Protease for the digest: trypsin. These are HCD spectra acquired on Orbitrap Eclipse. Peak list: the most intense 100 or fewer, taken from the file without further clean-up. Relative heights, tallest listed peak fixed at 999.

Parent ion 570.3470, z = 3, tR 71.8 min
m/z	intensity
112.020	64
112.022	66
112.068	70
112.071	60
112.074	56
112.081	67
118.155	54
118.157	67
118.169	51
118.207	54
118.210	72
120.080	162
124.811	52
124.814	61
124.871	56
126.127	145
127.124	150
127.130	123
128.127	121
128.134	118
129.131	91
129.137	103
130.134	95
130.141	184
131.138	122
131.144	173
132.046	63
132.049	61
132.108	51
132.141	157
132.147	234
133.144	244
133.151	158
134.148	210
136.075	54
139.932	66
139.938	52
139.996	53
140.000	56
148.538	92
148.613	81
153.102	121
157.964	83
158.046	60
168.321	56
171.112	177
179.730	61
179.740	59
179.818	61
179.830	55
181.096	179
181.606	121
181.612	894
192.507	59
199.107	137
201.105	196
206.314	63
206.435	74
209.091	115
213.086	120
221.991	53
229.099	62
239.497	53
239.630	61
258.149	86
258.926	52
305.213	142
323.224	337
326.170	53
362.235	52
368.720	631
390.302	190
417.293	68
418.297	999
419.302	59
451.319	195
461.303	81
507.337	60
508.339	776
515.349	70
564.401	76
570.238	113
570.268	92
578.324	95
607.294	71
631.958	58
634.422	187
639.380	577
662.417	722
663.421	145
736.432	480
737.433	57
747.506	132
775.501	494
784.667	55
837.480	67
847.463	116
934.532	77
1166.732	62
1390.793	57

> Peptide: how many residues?
Peptide length = 10 residues.

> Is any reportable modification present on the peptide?
Yes. Modification(s): a TMTpro tag on the N-terminus and a TMTpro tag on K10.

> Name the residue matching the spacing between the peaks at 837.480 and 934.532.
Peak-to-peak difference 97.052; matches proline (P), residue mass 97.053.

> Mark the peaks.
m/z 451.319: y1 +K(+304.21)
m/z 508.339: y2 +G
m/z 639.380: y3 +M
m/z 736.432: y4 +P
m/z 368.720: y4++
m/z 837.480: y5 +T
m/z 934.532: y6 +P
m/z 418.297: b1 +(+304.21)-L
m/z 515.349: b2 +P
m/z 662.417: b3 +F
m/z 775.501: b4 +L
m/z 390.302: a1
m/z 634.422: a3
m/z 747.506: a4
m/z 171.112: internal PT-CO
m/z 181.096: internal PT-H2O
m/z 199.107: internal PT
m/z 201.105: internal PM-CO
m/z 229.099: internal PM
m/z 120.080: imm. F
m/z 305.213: whole tag
m/z 126.127: tag reporter
m/z 127.124: tag reporter
m/z 127.130: tag reporter
m/z 128.127: tag reporter
m/z 128.134: tag reporter
m/z 129.131: tag reporter
m/z 129.137: tag reporter
m/z 130.134: tag reporter
m/z 130.141: tag reporter
m/z 131.138: tag reporter
m/z 131.144: tag reporter
m/z 132.141: tag reporter
m/z 132.147: tag reporter
m/z 133.144: tag reporter
m/z 133.151: tag reporter
m/z 134.148: tag reporter
m/z 419.302: b1 isotope
m/z 663.421: b3 isotope
m/z 737.433: y4 isotope

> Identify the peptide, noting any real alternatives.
{"(+304.21)-LPFLPTPMGK(+304.21)": "very strong"}

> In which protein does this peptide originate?
2-hydroxyacyl-CoA lyase 1 (HACL1, Q9UJ83), residues 242 to 251.

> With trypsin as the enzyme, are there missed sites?
The peptide contains none.

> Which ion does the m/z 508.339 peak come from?
The peak at m/z 508.339 is assigned to y2, which represents the last 2 residues (GK), charge 1+.